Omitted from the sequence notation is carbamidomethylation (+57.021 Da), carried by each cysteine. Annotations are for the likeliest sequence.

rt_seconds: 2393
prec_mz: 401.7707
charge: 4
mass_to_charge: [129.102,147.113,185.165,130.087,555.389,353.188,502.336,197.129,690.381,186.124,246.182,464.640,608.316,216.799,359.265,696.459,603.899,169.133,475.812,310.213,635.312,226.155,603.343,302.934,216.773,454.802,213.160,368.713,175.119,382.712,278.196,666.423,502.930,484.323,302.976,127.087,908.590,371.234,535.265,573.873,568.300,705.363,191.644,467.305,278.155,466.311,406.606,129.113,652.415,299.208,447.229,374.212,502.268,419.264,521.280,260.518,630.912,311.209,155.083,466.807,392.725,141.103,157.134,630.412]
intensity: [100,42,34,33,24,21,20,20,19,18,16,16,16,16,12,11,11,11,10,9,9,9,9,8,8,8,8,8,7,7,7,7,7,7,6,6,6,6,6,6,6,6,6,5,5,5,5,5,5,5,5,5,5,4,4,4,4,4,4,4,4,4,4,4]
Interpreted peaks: 129.10 -> y1-H2O, 130.09 -> y1-NH3, 147.11 -> y1, 185.17 -> a2, 213.16 -> b2, 246.18 -> y2, 278.20 -> y5(2+), 299.21 -> int. LGK, 310.21 -> int. PVI, 359.27 -> y3, 454.80 -> y8(2+), 464.64 -> y13(3+), 502.34 -> y14(3+), 555.39 -> y5, 573.87 -> b11(2+), 603.90 -> y11(2+), 666.42 -> y6-NH3, 696.46 -> y13(2+), 908.59 -> y8
Proposed peptides:
  VLGKGKLPKQPVIVK (secure, 99%)
Mods: none
Calculated mass: 1603.0549 Da
Intensity explained: 52%
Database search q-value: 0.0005
From protein: Large ribosomal subunit protein uL15 (RPL27A, P46776)
Location: 111-125
Stretches of unproven order: G3-K4, G5-L7, P8-Q10

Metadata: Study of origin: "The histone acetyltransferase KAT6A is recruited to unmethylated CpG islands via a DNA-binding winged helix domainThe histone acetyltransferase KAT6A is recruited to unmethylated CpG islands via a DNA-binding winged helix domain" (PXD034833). Origin (species): Homo sapiens. Recorded for this sample: strain: HEK293; material: cells; extract: FLAG immunoprecipitation. The digestion used trypsin. Tandem mass spectra were obtained on Q Exactive HF by means of HCD fragmentation.